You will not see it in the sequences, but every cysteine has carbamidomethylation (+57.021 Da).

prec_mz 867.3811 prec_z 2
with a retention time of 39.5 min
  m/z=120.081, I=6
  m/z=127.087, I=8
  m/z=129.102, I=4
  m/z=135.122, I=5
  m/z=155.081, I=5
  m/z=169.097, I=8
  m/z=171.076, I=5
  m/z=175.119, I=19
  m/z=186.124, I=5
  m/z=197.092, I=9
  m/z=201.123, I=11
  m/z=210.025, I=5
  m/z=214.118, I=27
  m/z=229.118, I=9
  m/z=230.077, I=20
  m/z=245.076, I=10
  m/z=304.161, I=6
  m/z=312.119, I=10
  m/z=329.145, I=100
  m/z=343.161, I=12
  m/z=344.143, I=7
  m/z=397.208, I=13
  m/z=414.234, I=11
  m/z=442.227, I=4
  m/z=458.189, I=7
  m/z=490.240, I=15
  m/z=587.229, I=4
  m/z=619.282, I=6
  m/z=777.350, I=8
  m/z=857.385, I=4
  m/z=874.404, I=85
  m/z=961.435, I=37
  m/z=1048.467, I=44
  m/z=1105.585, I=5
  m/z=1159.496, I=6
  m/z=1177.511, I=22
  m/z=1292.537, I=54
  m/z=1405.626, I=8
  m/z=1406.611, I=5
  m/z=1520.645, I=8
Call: VNDIDESSPGTEWER (99%)
Calculated monoisotopic mass: 1732.7540 Da; Mass error: -3.7 ppm; Explained intensity: 91%; Bond coverage: 12 of 14; Protein's organism: Mus musculus; Termini: one end was not made by the enzyme; Order not fixed by the main ion series: V1-N2, G10-T11
Marked peaks:
175.119: y1
304.161: y2
490.240: y3
619.282: y4
777.350: y6
874.404: y7
961.435: y8
1048.467: y9
1177.511: y10
1292.537: y11
1405.626: y12
1520.645: y13
214.118: b2
329.145: b3
442.227: b4
857.385: y7-17
1159.496: y10-18
197.092: b2-17
312.119: b3-17
186.124: a2
414.234: a4
127.087: internal-PG-28
155.081: internal-PG
201.123: internal-DI-28
229.118: internal-DI
230.077: internal-ND
245.076: internal-DE
343.161: internal-NDI
344.143: internal-DID
458.189: internal-NDID

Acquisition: The sample is from Mus musculus. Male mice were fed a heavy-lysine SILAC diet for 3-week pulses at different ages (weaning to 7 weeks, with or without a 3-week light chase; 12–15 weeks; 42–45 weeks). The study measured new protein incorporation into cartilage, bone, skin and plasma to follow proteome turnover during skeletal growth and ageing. Proteins were subjected to digestion with trypsin. Fragmentation by HCD.